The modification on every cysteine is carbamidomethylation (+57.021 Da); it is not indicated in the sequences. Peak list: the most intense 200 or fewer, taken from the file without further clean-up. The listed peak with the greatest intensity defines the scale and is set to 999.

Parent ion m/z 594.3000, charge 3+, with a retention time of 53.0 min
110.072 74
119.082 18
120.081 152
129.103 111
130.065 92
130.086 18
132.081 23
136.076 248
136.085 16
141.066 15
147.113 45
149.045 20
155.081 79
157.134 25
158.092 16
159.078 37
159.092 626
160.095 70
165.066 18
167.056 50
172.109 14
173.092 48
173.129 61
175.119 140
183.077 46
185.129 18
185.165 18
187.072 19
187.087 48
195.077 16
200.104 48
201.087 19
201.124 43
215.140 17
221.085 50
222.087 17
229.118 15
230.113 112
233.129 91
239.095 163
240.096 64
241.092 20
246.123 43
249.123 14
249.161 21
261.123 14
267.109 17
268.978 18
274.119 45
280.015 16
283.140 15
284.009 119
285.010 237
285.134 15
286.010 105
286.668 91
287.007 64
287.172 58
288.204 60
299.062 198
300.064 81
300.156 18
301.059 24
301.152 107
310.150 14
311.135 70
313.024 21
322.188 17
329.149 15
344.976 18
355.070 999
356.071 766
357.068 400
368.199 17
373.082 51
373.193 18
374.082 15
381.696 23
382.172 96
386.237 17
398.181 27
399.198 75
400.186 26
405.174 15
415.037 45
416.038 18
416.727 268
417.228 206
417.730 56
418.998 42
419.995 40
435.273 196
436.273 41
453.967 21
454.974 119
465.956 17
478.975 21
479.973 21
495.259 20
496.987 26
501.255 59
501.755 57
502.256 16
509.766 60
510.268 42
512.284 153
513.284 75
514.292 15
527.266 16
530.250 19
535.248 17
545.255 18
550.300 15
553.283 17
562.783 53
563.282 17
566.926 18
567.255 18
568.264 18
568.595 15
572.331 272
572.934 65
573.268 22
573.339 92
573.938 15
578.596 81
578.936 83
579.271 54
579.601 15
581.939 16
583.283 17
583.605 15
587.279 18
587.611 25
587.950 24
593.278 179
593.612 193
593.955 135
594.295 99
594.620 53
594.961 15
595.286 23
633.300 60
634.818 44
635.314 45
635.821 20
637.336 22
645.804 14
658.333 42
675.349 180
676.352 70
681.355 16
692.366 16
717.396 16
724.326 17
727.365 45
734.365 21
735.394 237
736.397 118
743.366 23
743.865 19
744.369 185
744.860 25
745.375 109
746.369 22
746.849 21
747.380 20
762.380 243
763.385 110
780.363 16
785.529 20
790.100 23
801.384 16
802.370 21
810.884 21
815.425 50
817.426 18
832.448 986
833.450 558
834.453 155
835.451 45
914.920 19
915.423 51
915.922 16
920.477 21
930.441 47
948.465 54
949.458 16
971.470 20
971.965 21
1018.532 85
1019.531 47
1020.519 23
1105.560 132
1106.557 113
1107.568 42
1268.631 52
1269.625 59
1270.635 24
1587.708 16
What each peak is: 175.119 is y1 +R | 288.204 is y2 +L | 435.273 is y3 +F | 572.331 is y4 +H | 286.668 is y4²⁺ | 735.394 is y5 +Y | 368.199 is y5²⁺ | 832.448 is y6 +P | 416.727 is y6²⁺ | 1018.532 is y7 +W | 509.766 is y7²⁺ | 1105.560 is y8 +S | 553.283 is y8²⁺ | 1268.631 is y9 +Y | 634.818 is y9²⁺ | 201.087 is b2 +[Acetyl]-GT | 329.149 is b3 +Q | 400.186 is b4 +A | 158.092 is y1-NH3 | 815.425 is y6-NH3 | 501.255 is y7-NH3²⁺ | 183.077 is b2-H2O | 311.135 is b3-H2O | 382.172 is b4-H2O | 495.259 is b5-H2O | 173.092 is a2 | 301.152 is a3 | 594.295 is p³⁺ | 157.134 is internal AL-CO | 172.109 is internal QA-CO | 185.129 is internal AL | 200.104 is internal QA | 230.113 is internal TQ | 233.129 is internal PY-CO | 246.123 is internal SW-CO | 261.123 is internal PY | 274.119 is internal SW | 285.134 is internal HF | 398.181 is internal PYH | 545.255 is internal PYHF | 658.333 is internal PYHFL | 110.072 is H immonium | 120.081 is F immonium | 136.076 is Y immonium | 159.092 is W immonium | 160.095 is W immonium isotope | 287.172 is y4²⁺ isotope | 417.228 is y6²⁺ isotope | 417.730 is y6²⁺ 2nd isotope | 436.273 is y3 isotope | 501.755 is y7-NH3²⁺ isotope | 502.256 is y7-NH3²⁺ 2nd isotope | 510.268 is y7²⁺ isotope | 573.339 is y4 isotope | 635.314 is y9²⁺ isotope | 635.821 is y9²⁺ 2nd isotope | 736.397 is y5 isotope | 833.450 is y6 isotope | 834.453 is y6 2nd isotope | 835.451 is y6 3rd isotope | 1019.531 is y7 isotope | 1106.557 is y8 isotope | 1107.568 is y8 2nd isotope | 1269.625 is y9 isotope | 1270.635 is y9 2nd isotope
Sequence: [Acetyl]-GTQALYSWPYHFLR, confident
Mass error: +2.7 ppm
Share of listed intensity explained: 46%
Source protein: Docking protein 3 (DOK3, Q7L591)
Measured neutral mass: 1779.878 Da
Residues the ladder does not order: G1-T2

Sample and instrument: The sample was taken from Homo sapiens. Digestion: trypsin. The technique used to fragment the peptides was HCD.